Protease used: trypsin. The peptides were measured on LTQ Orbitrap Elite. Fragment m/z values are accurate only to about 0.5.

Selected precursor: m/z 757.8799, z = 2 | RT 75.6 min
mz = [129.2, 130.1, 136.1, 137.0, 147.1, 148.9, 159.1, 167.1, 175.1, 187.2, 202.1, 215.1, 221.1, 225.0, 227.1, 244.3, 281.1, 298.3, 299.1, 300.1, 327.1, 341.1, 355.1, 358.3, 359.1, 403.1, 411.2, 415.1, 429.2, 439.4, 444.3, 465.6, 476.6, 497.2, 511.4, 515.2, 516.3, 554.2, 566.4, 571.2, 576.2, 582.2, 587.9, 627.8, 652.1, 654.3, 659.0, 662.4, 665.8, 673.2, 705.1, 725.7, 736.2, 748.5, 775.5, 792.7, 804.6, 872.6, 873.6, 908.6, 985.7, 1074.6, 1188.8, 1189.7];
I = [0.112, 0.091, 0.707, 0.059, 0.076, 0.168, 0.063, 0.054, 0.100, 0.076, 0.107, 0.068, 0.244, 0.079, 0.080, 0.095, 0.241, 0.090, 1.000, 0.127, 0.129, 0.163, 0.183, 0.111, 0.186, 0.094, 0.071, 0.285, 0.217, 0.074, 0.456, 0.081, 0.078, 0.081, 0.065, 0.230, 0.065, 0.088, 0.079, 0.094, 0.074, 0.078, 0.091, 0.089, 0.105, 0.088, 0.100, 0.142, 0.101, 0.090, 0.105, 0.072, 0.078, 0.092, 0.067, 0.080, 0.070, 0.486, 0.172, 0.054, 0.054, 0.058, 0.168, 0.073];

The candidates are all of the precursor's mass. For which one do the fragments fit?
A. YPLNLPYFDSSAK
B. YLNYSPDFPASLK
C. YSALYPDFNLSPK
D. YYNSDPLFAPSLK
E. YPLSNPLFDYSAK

D. Compare the matched b and y ions: 4 for A, 4 for B, 4 for C, 9 for D and 3 for E.

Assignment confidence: 99%
Assignments:
y1-H2O+: 129.2
y1+: 147.1
a2+: 299.1
b2+: 327.1
y4+: 444.3
b4-NH3+: 511.4
y5+: 515.2
y5+ 13C: 516.3
y6+: 662.4
y7+: 775.5
y8+: 872.6
y8+ 13C: 873.6
y10+: 1074.6
y11+: 1188.8
y11+ 13C: 1189.7